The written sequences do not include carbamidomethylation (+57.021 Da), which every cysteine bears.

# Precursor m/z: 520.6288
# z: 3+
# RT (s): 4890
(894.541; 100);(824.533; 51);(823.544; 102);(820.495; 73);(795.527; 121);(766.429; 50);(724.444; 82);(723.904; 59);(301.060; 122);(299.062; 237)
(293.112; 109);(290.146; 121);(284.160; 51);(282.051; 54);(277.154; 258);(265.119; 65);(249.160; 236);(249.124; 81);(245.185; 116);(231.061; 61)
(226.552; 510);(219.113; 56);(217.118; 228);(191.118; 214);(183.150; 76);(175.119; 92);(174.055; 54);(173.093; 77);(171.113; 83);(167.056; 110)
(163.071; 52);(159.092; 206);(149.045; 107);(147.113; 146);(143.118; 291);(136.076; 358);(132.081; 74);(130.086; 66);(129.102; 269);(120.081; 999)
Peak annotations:
ion	m/z
F immonium	120.081
Y immonium	136.076
y1-H2O	129.102
b2	277.154
a2	249.160
y1	147.113
y7	894.541
y1-NH3	130.086
y11²⁺	723.904
y6	766.429
Proposed peptide: IYEFIKEYITIK
Confidence in the match: fairly confident, 90%
PTMs: none; Chemical formula: C77H118N14O20; Precursor mass error: -0.1 ppm; Matched intensity: 41%; Cleavages seen: 5 of 11; Protein match: LexA repressor (lexA, H9UC63); Position in protein: 11-22; Observed mass: 1558.865 Da

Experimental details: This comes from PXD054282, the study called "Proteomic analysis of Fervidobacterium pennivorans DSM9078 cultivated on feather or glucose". organism=Fervidobacterium pennivorans DSM 9078. Sample details: strain: DSM 9078; genome: CP003260. Protease: trypsin. Acquired on Orbitrap Exploris 480.